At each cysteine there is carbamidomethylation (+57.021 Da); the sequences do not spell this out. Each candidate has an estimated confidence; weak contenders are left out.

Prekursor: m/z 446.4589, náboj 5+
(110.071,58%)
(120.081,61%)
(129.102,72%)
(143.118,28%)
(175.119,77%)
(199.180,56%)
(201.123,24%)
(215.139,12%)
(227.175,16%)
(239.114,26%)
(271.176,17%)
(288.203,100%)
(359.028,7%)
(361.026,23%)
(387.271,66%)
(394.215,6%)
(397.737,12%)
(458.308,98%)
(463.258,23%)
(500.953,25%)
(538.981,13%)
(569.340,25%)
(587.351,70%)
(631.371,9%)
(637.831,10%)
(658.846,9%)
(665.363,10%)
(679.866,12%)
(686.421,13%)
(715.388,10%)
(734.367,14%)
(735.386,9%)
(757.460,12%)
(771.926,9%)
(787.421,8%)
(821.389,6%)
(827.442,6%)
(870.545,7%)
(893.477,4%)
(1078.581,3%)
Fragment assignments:
y1: 175.119
y2: 288.203
y3: 387.271
y4: 458.308
y5: 587.351
y6: 686.421
y7: 757.460
y8: 870.545
b2: 227.175
b11++: 679.866
b13++: 771.926
y2-NH3: 271.176
y5-H2O: 569.340
a2: 199.180
int. LT: 215.139
int. TH: 239.114
imm H: 110.071
imm F: 120.081
What it could be:
1. LLTHHKDHFTKLAVEAVLR (0.99)
Chemical formula: C102H166N30O26
Monoisotopic mass: 2227.2590 Da
Matched intensity: 69%
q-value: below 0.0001
Source protein: T-complex protein 1 subunit beta (CCT2, P78371)
Protein positions: 171-189
Organism: Homo sapiens
Residues whose order the peaks leave open: T3-K11

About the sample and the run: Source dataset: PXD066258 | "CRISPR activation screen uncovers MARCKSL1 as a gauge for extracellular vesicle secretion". Origin (species): Homo sapiens. Proteins were proteolysed with trypsin. The fragmentation method was HCD.